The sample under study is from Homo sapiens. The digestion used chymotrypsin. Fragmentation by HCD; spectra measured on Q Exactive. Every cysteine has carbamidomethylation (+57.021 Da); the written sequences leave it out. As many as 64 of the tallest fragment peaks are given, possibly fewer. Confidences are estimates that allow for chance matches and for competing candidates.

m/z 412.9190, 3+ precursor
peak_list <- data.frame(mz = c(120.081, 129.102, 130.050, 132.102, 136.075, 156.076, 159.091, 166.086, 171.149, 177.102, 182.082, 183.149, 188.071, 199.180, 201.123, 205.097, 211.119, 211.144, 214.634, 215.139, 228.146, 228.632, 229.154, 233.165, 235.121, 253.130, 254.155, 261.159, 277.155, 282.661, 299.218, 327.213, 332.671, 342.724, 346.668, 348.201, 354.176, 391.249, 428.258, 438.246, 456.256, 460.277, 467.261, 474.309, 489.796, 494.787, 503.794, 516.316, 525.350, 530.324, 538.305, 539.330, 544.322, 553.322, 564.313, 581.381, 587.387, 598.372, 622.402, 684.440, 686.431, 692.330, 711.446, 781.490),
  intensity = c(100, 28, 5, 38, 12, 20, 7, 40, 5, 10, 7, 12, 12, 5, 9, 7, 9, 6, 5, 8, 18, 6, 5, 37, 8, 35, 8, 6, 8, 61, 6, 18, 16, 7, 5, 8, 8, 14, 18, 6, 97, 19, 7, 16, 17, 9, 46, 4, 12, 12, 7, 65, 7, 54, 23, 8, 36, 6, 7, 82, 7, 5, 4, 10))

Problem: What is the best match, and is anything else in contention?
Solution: ARVEPPLRSVL
Confidence: 99%

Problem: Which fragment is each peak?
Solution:
ion	m/z
y1	132.102
internal-PL-28	183.149
b2-17	211.119
internal-PL	211.144
b2	228.146
b4(2+)	228.632
b5(2+)	277.155
a3	299.218
b3	327.213
y6(2+)	342.724
y7(2+)	391.249
a4	428.258
b4-18	438.246
b4	456.256
b8(2+)	460.277
b9-18(2+)	494.787
b9(2+)	503.794
b10-18(2+)	544.322
b10(2+)	553.322
y5	587.387
y6	684.440
y7	781.490